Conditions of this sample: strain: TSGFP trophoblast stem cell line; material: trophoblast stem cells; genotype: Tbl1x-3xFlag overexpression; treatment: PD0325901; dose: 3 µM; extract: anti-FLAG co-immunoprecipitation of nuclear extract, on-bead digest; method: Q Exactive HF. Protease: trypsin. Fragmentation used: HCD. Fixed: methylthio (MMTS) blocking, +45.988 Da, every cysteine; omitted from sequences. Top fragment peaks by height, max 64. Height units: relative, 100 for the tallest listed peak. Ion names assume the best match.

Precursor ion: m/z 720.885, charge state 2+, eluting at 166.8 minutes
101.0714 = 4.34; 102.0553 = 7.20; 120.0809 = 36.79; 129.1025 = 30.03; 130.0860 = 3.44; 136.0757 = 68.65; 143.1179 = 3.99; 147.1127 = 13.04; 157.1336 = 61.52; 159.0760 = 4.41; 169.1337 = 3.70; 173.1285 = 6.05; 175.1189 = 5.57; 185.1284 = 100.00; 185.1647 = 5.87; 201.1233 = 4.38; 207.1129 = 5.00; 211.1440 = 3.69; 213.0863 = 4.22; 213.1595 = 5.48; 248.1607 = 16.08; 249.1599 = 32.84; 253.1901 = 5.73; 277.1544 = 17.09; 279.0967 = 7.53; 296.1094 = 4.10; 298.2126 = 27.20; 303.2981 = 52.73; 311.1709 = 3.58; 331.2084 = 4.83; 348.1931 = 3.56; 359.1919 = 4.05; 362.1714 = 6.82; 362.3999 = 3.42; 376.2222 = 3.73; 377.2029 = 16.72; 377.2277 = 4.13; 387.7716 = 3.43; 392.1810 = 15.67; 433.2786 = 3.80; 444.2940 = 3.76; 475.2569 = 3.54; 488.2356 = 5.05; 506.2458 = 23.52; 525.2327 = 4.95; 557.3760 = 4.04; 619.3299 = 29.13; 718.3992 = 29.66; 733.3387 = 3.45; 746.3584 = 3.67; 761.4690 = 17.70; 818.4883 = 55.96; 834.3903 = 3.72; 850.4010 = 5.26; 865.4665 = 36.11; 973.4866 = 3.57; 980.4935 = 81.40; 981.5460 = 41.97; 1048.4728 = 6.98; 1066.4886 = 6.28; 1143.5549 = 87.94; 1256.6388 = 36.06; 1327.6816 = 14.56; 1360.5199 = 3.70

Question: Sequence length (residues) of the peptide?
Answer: Length: 12 residues.

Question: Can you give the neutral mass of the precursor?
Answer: By the relation M = (m/z − 1.00728) × 2, M is 1439.755 Da.

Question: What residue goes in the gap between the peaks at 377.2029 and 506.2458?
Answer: Gap of 129.0429 observed, consistent with residue mass 129.0426 for glutamate (E).

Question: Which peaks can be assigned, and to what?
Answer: y1 = 147.11, y2 = 248.16, y3 = 377.20, y4 = 506.25, y5 = 619.33, y6 = 718.40, y7 = 865.47, y8 = 980.49, y9 = 1143.55, y10 = 1256.64, y11 = 1327.68, b2 = 185.13, b3 = 298.21, y1-H2O = 129.10, y1-NH3 = 130.09, y3-H2O = 359.19, y4-H2O = 488.24, a2 = 157.13, internal-VI-CO = 185.16, internal-VI = 213.16, internal-LY-CO = 249.16, internal-LY = 277.15, internal-YD = 279.10, internal-ALY = 348.19, internal-DFV = 362.17, internal-LYD = 392.18, internal-DFVI = 475.26, internal-YDFV = 525.23, immonium E = 102.06, immonium F = 120.08, immonium Y = 136.08

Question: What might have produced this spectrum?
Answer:
1. LALYDFVIEETK (prob. 99%)

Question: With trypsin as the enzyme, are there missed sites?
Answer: Missed sites: 0.

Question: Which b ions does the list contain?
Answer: b2 and b3.